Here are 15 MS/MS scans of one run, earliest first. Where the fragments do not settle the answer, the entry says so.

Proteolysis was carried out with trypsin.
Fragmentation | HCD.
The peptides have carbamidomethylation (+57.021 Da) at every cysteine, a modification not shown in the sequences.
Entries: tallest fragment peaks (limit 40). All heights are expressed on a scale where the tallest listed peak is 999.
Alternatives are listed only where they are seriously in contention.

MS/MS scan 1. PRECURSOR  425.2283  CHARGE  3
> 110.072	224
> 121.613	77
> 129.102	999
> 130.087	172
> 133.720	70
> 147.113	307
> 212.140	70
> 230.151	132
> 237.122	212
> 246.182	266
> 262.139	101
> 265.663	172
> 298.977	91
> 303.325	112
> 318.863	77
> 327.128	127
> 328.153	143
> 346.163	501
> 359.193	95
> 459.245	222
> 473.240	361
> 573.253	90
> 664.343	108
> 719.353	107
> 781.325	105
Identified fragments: nothing assigned
Leading candidate: none found

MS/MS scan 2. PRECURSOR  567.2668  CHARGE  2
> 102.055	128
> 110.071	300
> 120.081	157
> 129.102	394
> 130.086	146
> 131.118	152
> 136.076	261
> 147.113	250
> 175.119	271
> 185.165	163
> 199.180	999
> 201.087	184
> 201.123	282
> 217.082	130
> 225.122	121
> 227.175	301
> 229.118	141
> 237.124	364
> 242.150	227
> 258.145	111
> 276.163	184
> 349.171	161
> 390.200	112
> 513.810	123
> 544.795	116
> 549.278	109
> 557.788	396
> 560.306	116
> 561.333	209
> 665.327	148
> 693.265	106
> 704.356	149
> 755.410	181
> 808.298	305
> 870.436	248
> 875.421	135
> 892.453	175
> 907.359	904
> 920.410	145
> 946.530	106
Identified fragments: 147.113 [y1 +K] | 349.171 [y3 +SD] | 693.265 [y6 +DND] | 808.298 [y7 +D] | 907.359 [y8 +V] | 227.175 [b2 +LI] | 129.102 [y1-H2O] | 130.086 [y1-NH3] | 199.180 [a2]
Leading candidate: LIVDDNDSDK
Est. probability: 85%
Alternatives: -
Matched intensity: 39%
Bonds covered: 5 of 9

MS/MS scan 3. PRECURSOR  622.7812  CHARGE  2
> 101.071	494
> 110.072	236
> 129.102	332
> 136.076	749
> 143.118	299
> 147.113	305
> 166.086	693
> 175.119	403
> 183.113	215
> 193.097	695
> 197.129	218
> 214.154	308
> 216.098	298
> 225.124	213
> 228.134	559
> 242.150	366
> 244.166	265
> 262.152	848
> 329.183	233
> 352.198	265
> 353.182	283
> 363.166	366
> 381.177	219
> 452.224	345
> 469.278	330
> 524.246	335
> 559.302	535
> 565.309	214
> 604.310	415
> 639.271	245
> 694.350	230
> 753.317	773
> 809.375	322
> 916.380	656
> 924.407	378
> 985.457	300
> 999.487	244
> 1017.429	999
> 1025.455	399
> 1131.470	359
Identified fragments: nothing assigned
Leading candidate: no confident match

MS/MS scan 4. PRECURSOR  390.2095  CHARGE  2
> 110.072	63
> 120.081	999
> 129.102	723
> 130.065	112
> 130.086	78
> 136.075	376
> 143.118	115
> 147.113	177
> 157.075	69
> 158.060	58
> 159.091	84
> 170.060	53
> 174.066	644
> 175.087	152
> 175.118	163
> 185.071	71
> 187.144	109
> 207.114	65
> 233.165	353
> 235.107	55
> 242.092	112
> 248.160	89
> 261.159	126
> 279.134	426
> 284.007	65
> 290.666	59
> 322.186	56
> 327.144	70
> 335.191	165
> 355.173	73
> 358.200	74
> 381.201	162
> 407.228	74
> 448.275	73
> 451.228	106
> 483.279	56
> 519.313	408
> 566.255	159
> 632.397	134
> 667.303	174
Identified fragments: nothing assigned
Leading candidate: no confident match

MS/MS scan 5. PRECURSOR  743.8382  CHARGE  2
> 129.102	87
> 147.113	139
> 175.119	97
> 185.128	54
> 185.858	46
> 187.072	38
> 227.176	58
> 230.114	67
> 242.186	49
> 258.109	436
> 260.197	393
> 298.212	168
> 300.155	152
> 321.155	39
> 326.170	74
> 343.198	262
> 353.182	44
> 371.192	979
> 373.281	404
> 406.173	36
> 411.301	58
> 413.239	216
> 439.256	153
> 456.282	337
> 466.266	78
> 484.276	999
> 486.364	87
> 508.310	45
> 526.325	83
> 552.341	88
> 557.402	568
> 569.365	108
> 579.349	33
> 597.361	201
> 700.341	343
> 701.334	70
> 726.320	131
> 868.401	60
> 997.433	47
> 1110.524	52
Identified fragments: nothing assigned
Leading candidate: unassigned

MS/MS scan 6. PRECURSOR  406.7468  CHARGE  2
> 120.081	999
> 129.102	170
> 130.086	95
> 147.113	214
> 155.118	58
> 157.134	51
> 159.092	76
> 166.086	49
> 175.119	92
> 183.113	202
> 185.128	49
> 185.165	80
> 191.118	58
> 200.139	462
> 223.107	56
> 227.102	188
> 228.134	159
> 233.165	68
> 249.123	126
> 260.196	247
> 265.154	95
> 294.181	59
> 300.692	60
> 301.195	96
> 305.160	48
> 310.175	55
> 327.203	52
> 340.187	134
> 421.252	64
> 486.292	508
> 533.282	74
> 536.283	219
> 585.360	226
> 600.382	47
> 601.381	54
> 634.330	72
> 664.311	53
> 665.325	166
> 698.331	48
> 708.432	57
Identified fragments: 147.113 [y1 +K] | 260.196 [y2 +L] | 486.292 [y4 +PE] | 585.360 [y5 +V] | 228.134 [b2 +NL] | 327.203 [b3 +V] | 129.102 [y1-H2O] | 130.086 [y1-NH3] | 310.175 [b3-NH3] | 200.139 [a2] | 340.187 [int(PEL)]
Leading candidate: NLVPELK
Est. probability: 60%
Alternatives: -

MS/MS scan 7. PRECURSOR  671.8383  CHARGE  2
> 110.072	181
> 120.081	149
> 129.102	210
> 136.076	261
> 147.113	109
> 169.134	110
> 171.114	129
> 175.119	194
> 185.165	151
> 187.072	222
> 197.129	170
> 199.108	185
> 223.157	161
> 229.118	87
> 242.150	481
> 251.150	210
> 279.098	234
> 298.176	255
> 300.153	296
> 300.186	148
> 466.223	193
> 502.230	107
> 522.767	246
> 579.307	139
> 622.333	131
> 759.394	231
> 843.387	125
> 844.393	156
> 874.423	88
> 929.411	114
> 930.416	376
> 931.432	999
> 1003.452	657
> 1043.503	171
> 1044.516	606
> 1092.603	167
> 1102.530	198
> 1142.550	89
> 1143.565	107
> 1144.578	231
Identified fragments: nothing assigned
Leading candidate: unidentified

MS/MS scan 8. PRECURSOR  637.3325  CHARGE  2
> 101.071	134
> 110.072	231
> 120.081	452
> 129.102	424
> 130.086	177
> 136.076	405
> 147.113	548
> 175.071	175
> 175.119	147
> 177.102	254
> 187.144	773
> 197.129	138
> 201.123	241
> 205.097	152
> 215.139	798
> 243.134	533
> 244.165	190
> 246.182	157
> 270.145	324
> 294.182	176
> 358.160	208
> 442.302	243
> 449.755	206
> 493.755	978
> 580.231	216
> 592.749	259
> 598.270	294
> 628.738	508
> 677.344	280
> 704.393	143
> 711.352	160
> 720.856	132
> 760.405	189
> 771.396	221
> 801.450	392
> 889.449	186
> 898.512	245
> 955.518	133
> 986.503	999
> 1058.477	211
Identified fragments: 147.113 [y1 +K] | 244.165 [y2 +P] | 704.393 [y6] | 801.450 [y7 +P] | 449.755 [y8 2+ +P] | 955.518 [y9 +G] | 205.097 [b2 +GF] | 129.102 [y1-H2O] | 130.086 [y1-NH3] | 177.102 [a2] | 120.081 [imm(F)] | 136.076 [imm(Y)]
Leading candidate: GFNGPPPSYLPK
Est. probability: 98%
Alternatives: -
Matched intensity: 28%
Bonds covered: 7 of 11

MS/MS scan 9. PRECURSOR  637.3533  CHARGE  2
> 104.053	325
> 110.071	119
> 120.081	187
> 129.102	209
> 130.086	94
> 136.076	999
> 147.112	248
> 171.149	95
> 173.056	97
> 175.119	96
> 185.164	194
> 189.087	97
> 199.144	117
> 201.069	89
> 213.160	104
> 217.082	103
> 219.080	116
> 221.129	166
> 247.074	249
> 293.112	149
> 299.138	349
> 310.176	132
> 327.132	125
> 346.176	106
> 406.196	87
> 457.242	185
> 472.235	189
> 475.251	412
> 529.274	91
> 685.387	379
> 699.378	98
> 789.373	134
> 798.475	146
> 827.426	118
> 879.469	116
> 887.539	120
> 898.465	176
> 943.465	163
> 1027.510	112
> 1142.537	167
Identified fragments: 147.112 [y1 +K] | 475.251 [y5] | 685.387 [y7 +PL] | 798.475 [y8 +L] | 189.087 [b2 +ST] | 129.102 [y1-H2O] | 130.086 [y1-NH3] | 457.242 [y5-H2O]
Leading candidate: STSSLLPLPGSSK
Est. probability: 90%
Alternatives: -
Matched intensity: 24%
Bonds covered: 5 of 12
Apparently also in the isolation window: MDEAEQLFYK/2 at m/z 637.29, with 247.074 [b2] | 310.176 [y2] | 827.426 [y6] | 898.465 [y7] | 1027.510 [y8] | 1142.537 [y9]

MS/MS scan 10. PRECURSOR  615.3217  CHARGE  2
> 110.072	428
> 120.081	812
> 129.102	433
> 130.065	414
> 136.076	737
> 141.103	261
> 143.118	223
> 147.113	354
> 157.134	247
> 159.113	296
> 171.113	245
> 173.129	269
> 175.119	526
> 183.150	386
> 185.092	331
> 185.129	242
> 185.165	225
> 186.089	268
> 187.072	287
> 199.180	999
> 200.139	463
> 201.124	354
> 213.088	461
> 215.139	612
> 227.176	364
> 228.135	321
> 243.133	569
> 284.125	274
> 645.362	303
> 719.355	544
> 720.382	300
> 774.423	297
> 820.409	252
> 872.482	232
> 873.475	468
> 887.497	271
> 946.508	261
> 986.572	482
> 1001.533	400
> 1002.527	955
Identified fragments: nothing assigned
Leading candidate: no reliable match

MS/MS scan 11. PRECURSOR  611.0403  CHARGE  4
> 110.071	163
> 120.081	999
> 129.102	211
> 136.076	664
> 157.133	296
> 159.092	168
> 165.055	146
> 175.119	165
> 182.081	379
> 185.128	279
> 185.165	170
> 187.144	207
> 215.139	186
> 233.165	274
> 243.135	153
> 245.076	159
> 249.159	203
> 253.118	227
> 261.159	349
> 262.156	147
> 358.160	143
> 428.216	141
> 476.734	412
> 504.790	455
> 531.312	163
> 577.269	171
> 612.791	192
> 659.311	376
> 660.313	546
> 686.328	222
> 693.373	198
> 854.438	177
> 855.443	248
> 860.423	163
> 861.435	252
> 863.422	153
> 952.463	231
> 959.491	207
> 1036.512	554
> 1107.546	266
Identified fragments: nothing assigned
Leading candidate: no confident match

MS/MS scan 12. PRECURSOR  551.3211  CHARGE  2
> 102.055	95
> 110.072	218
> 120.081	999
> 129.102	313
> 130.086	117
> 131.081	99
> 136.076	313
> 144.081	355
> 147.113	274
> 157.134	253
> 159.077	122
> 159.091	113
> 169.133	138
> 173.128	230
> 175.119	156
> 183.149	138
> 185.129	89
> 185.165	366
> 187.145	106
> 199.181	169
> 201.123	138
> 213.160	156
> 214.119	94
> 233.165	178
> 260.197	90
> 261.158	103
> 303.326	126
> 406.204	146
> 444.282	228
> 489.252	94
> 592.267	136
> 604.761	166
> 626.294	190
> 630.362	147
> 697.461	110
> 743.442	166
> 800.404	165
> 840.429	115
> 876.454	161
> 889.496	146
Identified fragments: 147.113 [y1 +K] | 260.197 [y2 +L] | 444.282 [y4 +PS] | 630.362 [y5 +W] | 743.442 [y6 +I] | 159.077 [b2 +SA] | 129.102 [y1-H2O] | 130.086 [y1-NH3] | 131.081 [a2] | 159.091 [imm(W)]
Leading candidate: SASIIWPSLK
Est. probability: 95%
Alternatives: -
Matched intensity: 22%
Bonds covered: 6 of 9

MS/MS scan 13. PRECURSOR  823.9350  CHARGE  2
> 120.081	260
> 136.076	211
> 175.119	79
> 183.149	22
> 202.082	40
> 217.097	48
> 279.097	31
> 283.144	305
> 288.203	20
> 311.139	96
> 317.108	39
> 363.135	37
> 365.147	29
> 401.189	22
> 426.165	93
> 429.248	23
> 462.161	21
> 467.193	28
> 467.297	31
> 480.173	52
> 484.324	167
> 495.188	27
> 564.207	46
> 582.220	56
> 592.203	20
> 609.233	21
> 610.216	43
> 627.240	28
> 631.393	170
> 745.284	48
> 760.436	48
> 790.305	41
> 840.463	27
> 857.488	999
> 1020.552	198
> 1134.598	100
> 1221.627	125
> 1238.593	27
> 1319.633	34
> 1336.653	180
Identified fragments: 175.119 [y1 +R] | 1238.593 [y10] | 136.076 [imm(Y)]
Leading candidate: VVPLYDTVVEIDER
Est. probability: 40%
Alternatives: -

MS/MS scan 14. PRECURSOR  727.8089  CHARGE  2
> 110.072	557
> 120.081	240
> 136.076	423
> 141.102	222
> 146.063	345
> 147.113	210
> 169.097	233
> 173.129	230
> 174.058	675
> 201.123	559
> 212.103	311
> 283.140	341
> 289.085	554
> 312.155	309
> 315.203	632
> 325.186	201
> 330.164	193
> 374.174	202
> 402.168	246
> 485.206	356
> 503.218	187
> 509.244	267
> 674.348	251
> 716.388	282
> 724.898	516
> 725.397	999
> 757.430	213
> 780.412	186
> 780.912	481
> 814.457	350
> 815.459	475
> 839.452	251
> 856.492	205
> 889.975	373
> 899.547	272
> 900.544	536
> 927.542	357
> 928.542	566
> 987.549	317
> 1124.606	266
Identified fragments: nothing assigned
Leading candidate: unidentified

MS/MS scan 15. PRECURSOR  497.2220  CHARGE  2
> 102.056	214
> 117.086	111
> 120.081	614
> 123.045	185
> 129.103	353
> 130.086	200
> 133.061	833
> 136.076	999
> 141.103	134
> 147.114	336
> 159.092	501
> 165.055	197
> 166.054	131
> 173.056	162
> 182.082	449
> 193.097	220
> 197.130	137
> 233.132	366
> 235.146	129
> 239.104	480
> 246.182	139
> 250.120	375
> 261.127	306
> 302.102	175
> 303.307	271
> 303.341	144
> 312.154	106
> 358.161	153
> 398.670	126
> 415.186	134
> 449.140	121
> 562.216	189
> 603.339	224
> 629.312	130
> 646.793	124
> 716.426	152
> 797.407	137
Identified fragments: nothing assigned
Leading candidate: none found